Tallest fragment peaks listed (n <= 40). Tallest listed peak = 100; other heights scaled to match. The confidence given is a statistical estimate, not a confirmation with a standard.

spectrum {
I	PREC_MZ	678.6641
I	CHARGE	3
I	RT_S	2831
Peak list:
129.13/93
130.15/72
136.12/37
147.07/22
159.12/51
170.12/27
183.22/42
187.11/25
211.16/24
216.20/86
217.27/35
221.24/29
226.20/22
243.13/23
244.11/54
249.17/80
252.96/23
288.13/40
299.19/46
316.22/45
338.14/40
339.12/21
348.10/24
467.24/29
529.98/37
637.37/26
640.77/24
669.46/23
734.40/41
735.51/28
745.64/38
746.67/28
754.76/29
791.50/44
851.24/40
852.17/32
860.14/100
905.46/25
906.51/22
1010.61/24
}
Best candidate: WEPLKSMEQNGPGLEYR, 0.99
Molecular formula: C90H136N24O28S; Bonds covered: 8 of 16; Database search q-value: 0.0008; From protein: Neural cell adhesion molecule L1-like protein (CHL1, O00533); Location: 732-748; Species: Homo sapiens; Precursor neutral mass: 2032.970 Da
Peak annotations: 338.14 y2 +YR; 467.24 y3 +E; 637.37 y5 +GL; 734.40 y6 +P; 791.50 y7 +G; 905.46 y8 +N; 754.76 y13²⁺; 860.14 y15²⁺ +PL; 316.22 b2 +WE; 288.13 a2; 136.12 imm Y; 159.12 imm W

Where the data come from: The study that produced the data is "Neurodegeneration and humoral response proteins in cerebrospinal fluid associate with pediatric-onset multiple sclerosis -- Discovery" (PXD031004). The material is from Homo sapiens. Sample details: material: cerebrospinal fluid; time: first demyelinating attack. The proteins underwent trypsin digestion. Instrument | Orbitrap Fusion. Expect fragment mass errors of up to 0.5 m/z.